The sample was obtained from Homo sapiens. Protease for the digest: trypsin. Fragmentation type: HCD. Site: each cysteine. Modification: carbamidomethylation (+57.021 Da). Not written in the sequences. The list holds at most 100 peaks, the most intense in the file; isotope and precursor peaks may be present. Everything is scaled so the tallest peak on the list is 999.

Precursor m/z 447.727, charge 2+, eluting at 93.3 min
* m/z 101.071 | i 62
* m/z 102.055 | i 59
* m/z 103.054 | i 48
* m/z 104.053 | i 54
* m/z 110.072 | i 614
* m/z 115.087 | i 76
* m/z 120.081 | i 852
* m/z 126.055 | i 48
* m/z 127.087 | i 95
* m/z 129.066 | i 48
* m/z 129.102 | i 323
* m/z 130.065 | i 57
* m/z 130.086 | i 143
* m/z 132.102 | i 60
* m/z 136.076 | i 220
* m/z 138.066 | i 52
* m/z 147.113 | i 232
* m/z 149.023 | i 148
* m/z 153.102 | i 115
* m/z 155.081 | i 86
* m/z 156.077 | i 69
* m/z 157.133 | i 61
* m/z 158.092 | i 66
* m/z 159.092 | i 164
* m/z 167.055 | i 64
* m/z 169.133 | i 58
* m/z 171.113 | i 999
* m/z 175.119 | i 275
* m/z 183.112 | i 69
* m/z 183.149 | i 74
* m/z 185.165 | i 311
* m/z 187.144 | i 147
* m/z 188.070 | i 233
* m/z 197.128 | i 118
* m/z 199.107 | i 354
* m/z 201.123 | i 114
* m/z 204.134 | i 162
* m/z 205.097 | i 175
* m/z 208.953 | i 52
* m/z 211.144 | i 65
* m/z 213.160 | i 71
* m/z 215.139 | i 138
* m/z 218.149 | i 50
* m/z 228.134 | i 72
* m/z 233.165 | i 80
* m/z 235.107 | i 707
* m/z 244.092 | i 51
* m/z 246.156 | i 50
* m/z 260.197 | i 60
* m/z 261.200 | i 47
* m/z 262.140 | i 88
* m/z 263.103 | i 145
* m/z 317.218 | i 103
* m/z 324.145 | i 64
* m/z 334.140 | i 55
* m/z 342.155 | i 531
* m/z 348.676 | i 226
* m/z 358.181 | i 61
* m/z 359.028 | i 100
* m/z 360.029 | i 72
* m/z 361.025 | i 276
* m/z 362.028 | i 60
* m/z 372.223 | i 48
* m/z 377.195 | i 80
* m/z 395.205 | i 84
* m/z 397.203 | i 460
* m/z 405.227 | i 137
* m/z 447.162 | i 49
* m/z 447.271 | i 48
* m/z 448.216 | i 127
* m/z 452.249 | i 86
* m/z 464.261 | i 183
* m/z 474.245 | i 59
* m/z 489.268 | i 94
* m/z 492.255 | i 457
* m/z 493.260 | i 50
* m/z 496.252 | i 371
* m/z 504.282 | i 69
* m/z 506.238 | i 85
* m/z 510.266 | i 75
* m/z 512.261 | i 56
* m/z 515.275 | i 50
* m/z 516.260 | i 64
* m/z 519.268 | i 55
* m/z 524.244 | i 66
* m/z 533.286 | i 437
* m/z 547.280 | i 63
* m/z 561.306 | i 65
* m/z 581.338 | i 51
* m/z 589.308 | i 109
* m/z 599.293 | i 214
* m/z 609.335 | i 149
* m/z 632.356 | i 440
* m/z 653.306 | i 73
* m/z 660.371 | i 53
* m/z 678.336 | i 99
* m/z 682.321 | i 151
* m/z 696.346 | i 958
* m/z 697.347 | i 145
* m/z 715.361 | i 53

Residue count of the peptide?
Residues: 8.

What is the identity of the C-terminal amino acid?
Tryptophan (W).

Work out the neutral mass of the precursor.
The expression (m/z − 1.00728) × 2 evaluates to 893.439 Da.

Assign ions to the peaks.
205.097 y1 +W; 342.155 y2 +H; 512.261 y4 +GL; 599.293 y5 +S; 696.346 y6 +P; 348.676 y6++; 397.203 y7++ +P; 199.107 b2 +TP; 324.145 y2-H2O; 678.336 y6-H2O; 171.113 a2; 395.205 internal SGLH; 452.249 internal PPSGL; 492.255 internal PSGLH; 589.308 internal PPSGLH; 110.072 imm. H; 159.092 imm. W; 493.260 internal PSGLH 13C; 697.347 y6 13C

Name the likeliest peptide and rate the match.
TPPSGLHW (firm, 99%)